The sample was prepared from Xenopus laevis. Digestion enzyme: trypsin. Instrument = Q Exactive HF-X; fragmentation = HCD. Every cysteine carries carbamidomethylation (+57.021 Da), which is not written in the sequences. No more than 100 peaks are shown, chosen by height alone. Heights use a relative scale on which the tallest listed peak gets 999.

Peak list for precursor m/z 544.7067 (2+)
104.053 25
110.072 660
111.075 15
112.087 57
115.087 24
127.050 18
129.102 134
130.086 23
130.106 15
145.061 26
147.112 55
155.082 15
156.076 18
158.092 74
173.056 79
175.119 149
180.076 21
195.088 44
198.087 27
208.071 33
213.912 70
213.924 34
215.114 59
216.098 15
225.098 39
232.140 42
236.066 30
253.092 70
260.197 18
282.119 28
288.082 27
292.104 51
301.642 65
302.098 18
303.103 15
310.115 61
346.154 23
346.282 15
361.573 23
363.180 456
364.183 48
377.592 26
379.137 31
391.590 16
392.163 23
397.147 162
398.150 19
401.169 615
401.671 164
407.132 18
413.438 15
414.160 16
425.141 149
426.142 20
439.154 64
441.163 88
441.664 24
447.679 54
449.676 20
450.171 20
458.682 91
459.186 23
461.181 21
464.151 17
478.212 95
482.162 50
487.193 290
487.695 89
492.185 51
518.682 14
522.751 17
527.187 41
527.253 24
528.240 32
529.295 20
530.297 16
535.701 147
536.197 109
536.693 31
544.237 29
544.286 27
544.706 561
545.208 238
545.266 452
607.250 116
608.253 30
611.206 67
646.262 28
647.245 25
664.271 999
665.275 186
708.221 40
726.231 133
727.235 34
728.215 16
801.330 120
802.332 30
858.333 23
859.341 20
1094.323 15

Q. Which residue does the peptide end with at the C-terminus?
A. Arginine, written R.

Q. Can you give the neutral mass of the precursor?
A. 1087.399 Da, i.e. (m/z − 1.00728) × 2.

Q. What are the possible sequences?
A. DGDHGEDMGR (very high)

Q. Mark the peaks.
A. 104.053 [Imm-M]; 110.072 [Imm-H]; 111.075 [Imm-H iso1]; 112.087 [Imm-R-NH3]; 145.061 [a2]; 158.092 [y1-NH3]; 173.056 [b2]; 175.119 [y1]; 195.088 [HG internal]; 215.114 [y2-NH3]; 225.098 [DH-CO internal]; 232.140 [y2]; 253.092 [DH internal]; 288.082 [b3]; 302.098 [GED internal]; 310.115 [GDH internal]; 346.154 [y3-NH3]; 363.180 [y3]; 364.183 [y3 iso1]; 392.163 [y7-H2O++]; 397.147 [a4]; 398.150 [a4 iso1]; 401.169 [y7++]; 401.671 [y7++ iso1]; 407.132 [b4-H2O]; 425.141 [b4]; 426.142 [b4 iso1]; 439.154 [DHGE internal]; 449.676 [y8-H2O++]; 450.171 [y8-NH3++]; 458.682 [y8++]; 459.186 [y8++ iso1]; 461.181 [y4-NH3]; 464.151 [b5-H2O]; 478.212 [y4]; 482.162 [b5]; 487.193 [y9++]; 487.695 [y9++ iso1]; 535.701 [parent-H2O++]; 536.197 [parent-H2O++ iso1]; 544.706 [parent++]; 545.208 [parent++ iso1]; 607.250 [y5]; 608.253 [y5 iso1]; 611.206 [b6]; 646.262 [y6-H2O]; 647.245 [y6-NH3]; 664.271 [y6]; 665.275 [y6 iso1]; 708.221 [b7-H2O]; 726.231 [b7]; 727.235 [b7 iso1]; 801.330 [y7]; 802.332 [y7 iso1]

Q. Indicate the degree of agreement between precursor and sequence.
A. theoretical_mz=544.7067; error=0.0 ppm.

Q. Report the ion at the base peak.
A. m/z 664.271 represents y6, namely the last 6 residues (GEDMGR), charge 1+.